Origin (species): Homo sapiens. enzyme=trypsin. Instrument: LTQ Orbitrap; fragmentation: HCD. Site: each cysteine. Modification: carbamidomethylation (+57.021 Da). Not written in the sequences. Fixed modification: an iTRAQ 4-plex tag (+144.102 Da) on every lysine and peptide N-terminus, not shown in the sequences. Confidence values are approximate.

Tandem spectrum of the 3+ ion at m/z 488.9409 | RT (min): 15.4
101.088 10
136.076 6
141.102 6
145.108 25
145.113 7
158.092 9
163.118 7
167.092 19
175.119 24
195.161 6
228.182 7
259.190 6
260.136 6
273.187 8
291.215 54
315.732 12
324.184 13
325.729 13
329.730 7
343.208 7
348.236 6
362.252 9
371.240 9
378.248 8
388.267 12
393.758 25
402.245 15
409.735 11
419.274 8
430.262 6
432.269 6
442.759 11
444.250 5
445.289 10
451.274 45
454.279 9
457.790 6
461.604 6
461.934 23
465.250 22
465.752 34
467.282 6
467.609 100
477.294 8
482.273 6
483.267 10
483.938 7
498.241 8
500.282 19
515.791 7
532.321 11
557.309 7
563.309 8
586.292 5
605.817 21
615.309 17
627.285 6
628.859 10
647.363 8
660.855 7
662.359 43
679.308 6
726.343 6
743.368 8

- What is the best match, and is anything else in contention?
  {"KQLQDEM(+15.99)LR": 0.99}

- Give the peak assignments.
  145.108 → intact tag
158.092 → y1-NH3
175.119 → y1
273.187 → b2++
329.730 → b3++
371.240 → y3-CH4SO
393.758 → b4++
442.759 → b5-NH3++
451.274 → b5++
467.609 → prec-CH4SO+++
483.267 → prec-NH3+++
500.282 → y4-CH4SO
515.791 → b6++
615.309 → y5-CH4SO
679.308 → y5
743.368 → y6-CH4SO